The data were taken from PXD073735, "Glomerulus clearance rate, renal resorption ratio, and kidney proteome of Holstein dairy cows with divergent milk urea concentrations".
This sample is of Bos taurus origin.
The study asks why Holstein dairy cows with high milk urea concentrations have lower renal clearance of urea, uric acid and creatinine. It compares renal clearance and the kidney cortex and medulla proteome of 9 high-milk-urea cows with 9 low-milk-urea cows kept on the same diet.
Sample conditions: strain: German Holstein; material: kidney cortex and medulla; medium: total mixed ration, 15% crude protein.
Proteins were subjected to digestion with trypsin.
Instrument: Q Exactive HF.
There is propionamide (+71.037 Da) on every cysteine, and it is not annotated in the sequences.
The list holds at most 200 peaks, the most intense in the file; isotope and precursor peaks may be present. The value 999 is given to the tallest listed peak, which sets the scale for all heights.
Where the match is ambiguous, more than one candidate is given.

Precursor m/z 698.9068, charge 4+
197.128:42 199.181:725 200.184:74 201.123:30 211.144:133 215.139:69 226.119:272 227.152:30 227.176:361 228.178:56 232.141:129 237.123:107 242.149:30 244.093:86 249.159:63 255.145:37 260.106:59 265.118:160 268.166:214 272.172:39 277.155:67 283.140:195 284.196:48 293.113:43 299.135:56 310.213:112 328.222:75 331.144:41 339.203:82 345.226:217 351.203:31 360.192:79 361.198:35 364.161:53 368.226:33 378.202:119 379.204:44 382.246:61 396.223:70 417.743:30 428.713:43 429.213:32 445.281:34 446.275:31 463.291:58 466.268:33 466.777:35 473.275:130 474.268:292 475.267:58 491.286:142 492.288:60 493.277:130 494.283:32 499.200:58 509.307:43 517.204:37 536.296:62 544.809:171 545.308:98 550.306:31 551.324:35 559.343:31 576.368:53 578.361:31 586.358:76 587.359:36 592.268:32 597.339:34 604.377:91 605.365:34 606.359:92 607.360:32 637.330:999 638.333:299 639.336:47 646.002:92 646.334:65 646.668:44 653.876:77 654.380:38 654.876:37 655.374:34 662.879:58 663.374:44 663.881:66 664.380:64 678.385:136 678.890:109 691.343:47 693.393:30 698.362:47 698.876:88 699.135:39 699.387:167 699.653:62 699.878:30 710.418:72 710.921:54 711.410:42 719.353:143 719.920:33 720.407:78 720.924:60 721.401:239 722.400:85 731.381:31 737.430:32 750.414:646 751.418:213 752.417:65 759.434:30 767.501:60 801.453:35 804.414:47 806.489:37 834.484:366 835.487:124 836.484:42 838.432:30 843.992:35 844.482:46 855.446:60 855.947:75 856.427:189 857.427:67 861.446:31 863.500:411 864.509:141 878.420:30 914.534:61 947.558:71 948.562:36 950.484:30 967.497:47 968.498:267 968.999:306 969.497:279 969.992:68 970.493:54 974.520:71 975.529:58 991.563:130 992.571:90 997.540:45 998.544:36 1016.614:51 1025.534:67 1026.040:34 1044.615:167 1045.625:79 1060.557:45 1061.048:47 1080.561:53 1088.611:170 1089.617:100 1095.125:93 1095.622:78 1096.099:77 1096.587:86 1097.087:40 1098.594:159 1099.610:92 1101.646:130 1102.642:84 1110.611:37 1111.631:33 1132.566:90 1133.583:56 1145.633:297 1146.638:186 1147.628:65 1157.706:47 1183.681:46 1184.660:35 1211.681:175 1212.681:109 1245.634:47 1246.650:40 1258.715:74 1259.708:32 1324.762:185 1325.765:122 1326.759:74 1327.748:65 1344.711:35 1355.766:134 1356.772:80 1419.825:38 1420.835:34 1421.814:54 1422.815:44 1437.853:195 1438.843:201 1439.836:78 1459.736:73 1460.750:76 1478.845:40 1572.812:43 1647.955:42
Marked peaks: y2 at 232.14; y3 at 345.23; y4 at 474.27; y5 at 637.33; y6 at 750.41; y7 at 863.50; y8 at 991.56; y9 at 1088.61; y9 2+ at 544.81; y10 at 1145.63; y11 at 1258.72; y12 at 1355.77; y12 2+ at 678.39; y20 2+ at 1095.13; b2 at 227.18; b3 at 328.22; b4 at 491.29; b5 at 604.38; b8 at 914.53; b12 at 1324.76; b12 2+ at 662.88; b13 at 1437.85; y8-NH3 at 974.52; y9-NH3 2+ at 536.30; b3-H2O at 310.21; b4-H2O at 473.28; b5-H2O at 586.36; b12-H2O 2+ at 653.88; b13-H2O at 1419.83; b13-H2O 2+ at 710.42; b14-NH3 2+ at 759.43; b16-H2O 2+ at 843.99; b16-NH3 2+ at 844.48; a2 at 199.18; a4 at 463.29; internal LT-H2O at 197.13; internal LP at 211.14; internal LT at 215.14; internal PQ at 226.12; internal TY-CO at 237.12; internal QL at 242.15; internal YL-CO at 249.16; internal TY at 265.12; internal LPG at 268.17; internal YL at 277.16; internal GPQ at 283.14; internal YE at 293.11; internal PQL at 339.20; internal LTY-H2O at 360.19; internal LTY at 378.20; internal IGPQ at 396.22; internal PIGPQ at 493.28; internal PIGPQL at 606.36; a2 isotope at 200.18; b2 isotope at 228.18; internal LTY-H2O isotope at 361.20; internal LTY isotope at 379.20; y4 isotope at 475.27; b4 isotope at 492.29; internal PIGPQ isotope at 494.28; y9 2+ isotope at 545.31; b5-H2O isotope at 587.36; internal PIGPQL isotope at 607.36; y5 isotope at 638.33; y5 2nd isotope at 639.34; b12-H2O 2+ isotope at 654.38; b12-H2O 2+ 2nd isotope at 654.88; b12-H2O 2+ 3rd isotope at 655.37; b12 2+ isotope at 663.37; b12 2+ 2nd isotope at 663.88; b12 2+ 3rd isotope at 664.38; y12 2+ isotope at 678.89; b13-H2O 2+ isotope at 710.92; y6 isotope at 751.42; y6 2nd isotope at 752.42; y7 isotope at 864.51; y8-NH3 isotope at 975.53; y8 isotope at 992.57; y9 isotope at 1089.62; y20 2+ isotope at 1095.62; y10 isotope at 1146.64; y11 isotope at 1259.71; b12 isotope at 1325.77; b12 2nd isotope at 1326.76; y12 isotope at 1356.77; b13-H2O isotope at 1420.84
Peptide call: LLTYLPGRPIAEIPIGPQLLYEIGR
P(correct): 99%
Modifications: none
Elemental formula: C132H214N32O34
Protein: Hydroxylysine kinase (HYKK, A5PJU6)
Position in protein: 128-152
Species: Bos taurus